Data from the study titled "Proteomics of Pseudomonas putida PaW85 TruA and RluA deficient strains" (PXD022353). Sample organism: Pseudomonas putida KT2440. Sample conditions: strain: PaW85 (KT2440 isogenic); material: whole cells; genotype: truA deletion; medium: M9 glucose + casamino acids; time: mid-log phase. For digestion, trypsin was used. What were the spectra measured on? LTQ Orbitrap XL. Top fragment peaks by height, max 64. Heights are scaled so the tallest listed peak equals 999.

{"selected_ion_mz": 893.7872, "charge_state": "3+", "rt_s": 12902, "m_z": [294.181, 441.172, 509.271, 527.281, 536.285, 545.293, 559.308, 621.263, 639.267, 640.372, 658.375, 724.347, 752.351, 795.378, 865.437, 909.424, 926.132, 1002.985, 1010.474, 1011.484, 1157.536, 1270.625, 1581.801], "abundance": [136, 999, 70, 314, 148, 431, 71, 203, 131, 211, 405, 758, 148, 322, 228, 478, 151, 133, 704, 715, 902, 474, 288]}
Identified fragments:
y2 +FK 294.181
y4 +NQ 536.285
y6 +GM 724.347
y7 +A 795.378
y8 +N 909.424
y9 +T 1010.474
y10 +F 1157.536
y11 +L 1270.625
y14 +PTL 1581.801
y18 2+ 1011.484
b6 545.293
b7 +I 658.375
y18-NH3 2+ 1002.985
b6-H2O 527.281
b7-H2O 640.372
internal PNND 441.172
Potential peptides: {"VASSSLIPNNDPTLLFTNAGMNQFK": "probable"}
PTMs: none | Formula: C118H187N31O38S | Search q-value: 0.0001 | Source protein: Alanine--tRNA ligase (alaS, Q88EI8) | Taxon: Pseudomonas putida | Observed mass: 2678.340 Da